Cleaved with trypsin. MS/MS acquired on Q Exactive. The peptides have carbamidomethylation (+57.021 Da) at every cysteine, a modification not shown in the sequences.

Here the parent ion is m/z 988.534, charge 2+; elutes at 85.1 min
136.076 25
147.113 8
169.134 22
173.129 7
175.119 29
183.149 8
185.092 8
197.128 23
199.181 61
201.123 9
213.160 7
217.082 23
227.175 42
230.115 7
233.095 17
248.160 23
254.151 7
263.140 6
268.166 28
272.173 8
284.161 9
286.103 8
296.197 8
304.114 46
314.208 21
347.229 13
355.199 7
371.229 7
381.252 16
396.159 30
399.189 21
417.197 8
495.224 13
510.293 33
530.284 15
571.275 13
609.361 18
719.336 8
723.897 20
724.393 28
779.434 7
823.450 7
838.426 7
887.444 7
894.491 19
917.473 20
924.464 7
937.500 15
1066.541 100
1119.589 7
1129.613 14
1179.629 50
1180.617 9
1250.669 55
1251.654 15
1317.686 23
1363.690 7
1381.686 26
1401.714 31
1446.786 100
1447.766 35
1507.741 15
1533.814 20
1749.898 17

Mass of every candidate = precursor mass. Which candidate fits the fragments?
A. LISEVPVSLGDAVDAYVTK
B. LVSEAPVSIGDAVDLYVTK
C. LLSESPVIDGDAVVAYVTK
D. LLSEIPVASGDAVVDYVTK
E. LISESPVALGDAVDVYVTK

E. In terms of matched b and y ions, the counts are 8 for A, 5 for B, 12 for C, 12 for D and 18 for E.

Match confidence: 0.99
Assigned peaks: 1066.541 y10, 1446.786 y14, 199.181 a2, 1250.669 y12, 1179.629 y11, 304.114 int SES, 227.175 b2, 510.293 y4, 724.393 y6, 268.166 int PVA, 136.076 imm(Y), 248.160 y2, 197.128 int PV, 217.082 int SE, 169.134 int PV-CO, 314.208 b3, 1533.814 y15, 723.897 y14++, 894.491 y8, 609.361 y5, 1749.898 y17, 381.252 int PVAL, 530.284 b5, 347.229 y3, 201.123 int IS, 284.161 int SPV, 296.197 b3-H2O, 417.197 int ISES, 286.103 int SES-H2O, 147.113 y1, 185.092 int SP, 823.450 y7, 173.129 int IS-CO, 355.199 int SPVA, 779.434 b8-H2O, 263.140 int VY